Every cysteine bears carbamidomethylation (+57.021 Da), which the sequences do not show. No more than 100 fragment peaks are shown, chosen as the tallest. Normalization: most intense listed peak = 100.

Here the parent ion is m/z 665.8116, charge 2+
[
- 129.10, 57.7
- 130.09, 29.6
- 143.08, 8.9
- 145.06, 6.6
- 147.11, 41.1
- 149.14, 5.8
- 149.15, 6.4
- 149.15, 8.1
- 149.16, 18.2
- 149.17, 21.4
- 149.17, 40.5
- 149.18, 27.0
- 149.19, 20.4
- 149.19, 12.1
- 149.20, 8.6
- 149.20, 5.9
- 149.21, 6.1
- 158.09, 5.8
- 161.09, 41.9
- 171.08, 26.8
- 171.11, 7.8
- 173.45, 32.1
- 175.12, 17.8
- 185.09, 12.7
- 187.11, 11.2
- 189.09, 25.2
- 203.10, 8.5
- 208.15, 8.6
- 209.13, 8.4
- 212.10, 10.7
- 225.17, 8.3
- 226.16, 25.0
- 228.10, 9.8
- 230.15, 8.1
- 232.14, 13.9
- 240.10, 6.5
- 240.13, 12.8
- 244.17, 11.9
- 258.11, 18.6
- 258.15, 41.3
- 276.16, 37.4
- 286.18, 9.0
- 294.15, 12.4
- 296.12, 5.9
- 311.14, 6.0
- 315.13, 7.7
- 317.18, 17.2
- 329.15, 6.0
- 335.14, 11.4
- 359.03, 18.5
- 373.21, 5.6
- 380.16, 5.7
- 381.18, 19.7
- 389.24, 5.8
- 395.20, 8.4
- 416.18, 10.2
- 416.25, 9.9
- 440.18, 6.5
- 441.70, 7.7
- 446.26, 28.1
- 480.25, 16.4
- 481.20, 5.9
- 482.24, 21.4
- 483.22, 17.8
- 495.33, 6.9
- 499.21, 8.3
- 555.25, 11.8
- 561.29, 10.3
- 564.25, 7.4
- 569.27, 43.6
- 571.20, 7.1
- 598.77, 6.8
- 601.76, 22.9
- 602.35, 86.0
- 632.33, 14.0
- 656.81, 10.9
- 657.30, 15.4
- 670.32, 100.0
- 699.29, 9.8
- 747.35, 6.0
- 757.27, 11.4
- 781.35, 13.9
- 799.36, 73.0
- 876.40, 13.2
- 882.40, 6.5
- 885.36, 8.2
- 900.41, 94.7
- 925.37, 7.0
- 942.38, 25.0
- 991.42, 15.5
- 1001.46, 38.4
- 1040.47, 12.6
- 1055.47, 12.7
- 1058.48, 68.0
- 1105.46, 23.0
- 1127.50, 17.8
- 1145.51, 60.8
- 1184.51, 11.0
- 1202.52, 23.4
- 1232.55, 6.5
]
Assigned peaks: {"147.11": "y1 +K", "276.16": "y2 +E", "389.24": "y3 +I", "446.26": "y4 +G", "561.29": "y5 +N(+0.98)", "632.33": "y6 +A", "747.35": "y7 +D", "876.40": "y8 +E", "991.42": "y9 +D", "1105.46": "y10 +N", "1202.52": "y11 +P", "601.76": "y11^2", "226.16": "b2 +KP", "699.29": "b6", "885.36": "b8 +AN(+0.98)", "942.38": "b9 +G", "1055.47": "b10 +I", "1184.51": "b11 +E", "129.10": "y1-H2O", "130.09": "y1-NH3", "258.15": "y2-H2O", "208.15": "b2-H2O", "209.13": "b2-NH3", "656.81": "precursor-H2O^2", "657.30": "precursor-NH3^2", "571.20": "PNDED internal"}
Best candidate: KPNDEDAN(+0.98)GIEK
Confidence: 0.99
Intensity explained: 27%
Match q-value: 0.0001
From protein: YARHG domain-containing protein (HMPREF0397_1238, D5RDF3)

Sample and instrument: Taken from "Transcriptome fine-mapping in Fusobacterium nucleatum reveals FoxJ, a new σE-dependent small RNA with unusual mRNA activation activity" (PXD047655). Organism: Fusobacterium nucleatum subsp. nucleatum ATCC 23726. Experimental condition: strain: ATCC 23726; material: cells; genome: NZ_CP028109.1. The proteins were cleaved with trypsin. Precursors were fragmented using HCD; instrument: Orbitrap Fusion.